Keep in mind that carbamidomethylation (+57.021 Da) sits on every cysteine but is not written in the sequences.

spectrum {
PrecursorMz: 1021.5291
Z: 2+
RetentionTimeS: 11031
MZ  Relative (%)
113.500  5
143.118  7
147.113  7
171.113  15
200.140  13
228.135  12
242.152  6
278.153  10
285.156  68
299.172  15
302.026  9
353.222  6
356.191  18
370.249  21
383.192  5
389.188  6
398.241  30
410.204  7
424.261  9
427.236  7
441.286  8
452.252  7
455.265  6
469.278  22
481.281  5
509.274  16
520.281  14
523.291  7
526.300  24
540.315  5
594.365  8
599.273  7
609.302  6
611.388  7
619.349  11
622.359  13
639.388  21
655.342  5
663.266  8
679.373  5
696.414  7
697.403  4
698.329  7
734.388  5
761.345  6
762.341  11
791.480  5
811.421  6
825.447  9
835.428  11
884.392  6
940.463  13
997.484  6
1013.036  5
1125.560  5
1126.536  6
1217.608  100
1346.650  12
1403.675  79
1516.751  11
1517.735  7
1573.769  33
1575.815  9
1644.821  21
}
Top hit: AVNIAGIGEPGEVTDVIEMK
Confidence: 99%
Calculated monoisotopic mass: 2041.0402 Da
Mass error: +1.7 ppm
Share of listed intensity explained: 76%
Source protein: Titin (TTN, Q8WZ42)
Position in protein: 17424-17443
Organism: Homo sapiens
Neutral mass: 2041.044 Da
Residues whose order the peaks leave open: A1-V2, P10-V13, T14-D15, I17-E18
Matched peaks:
147.113 → y1
278.153 → y2
520.281 → y4
619.349 → y5
835.428 → y7
1217.608 → y11
609.302 → y11^2
1346.650 → y12
1403.675 → y13
1516.751 → y14
1573.769 → y15
1644.821 → y16
171.113 → b2
285.156 → b3
398.241 → b4
469.278 → b5
526.300 → b6
639.388 → b7
696.414 → b8
825.447 → b9
389.188 → y3-H2O
452.252 → b5-NH3
509.274 → b6-NH3
622.359 → b7-NH3
679.373 → b8-NH3
143.118 → a2
441.286 → a5
611.388 → a7
200.140 → int. NI-CO
228.135 → int. NI
242.152 → int. IAG
299.172 → int. NIA
356.191 → int. NIAG
383.192 → int. PGEV
599.273 → int. PGEVTD

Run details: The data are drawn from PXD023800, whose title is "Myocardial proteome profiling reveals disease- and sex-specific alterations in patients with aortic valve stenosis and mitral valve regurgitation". Species sampled: Homo sapiens. Sample conditions: run type: pooled QC; method: Q Exactive HF-X, label-free data-dependent acquisition, unfractionated. For digestion, trypsin was used. Note that fragmentation was by HCD.